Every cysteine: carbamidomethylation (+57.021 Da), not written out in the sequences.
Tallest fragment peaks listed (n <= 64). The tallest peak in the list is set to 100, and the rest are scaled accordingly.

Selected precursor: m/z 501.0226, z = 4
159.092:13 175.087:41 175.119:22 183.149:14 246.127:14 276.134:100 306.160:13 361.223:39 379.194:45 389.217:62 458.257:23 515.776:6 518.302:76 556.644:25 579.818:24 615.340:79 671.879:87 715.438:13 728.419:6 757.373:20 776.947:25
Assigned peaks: y1 +R = 175.119 | y8 2+ = 458.257 | y9 2+ +D = 515.776 | y10 2+ +K = 579.818 | y11 2+ +A = 615.340 | y12 2+ +L = 671.879 | y13 2+ +L = 728.419 | y14 2+ +P = 776.947 | y14 3+ = 518.302 | y15 3+ +D = 556.644 | a2 = 306.160 | immonium W = 159.092
Match: FWDPLLAKDTNGALQRR, 99%
Error: +1.0 ppm; Share of listed intensity explained: 53%; Backbone bonds with an ion: 9 of 16; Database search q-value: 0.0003; Taxon: Pseudomonas putida; Measured neutral mass: 2000.061 Da

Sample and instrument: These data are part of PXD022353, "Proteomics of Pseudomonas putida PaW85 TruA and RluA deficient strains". The material is from Pseudomonas putida KT2440. Sample conditions: strain: PaW85 (KT2440 isogenic); material: whole cells; genotype: truA deletion; medium: M9 glucose + casamino acids; time: mid-log phase. The sample was digested using trypsin. Spectrometer: LTQ Orbitrap XL.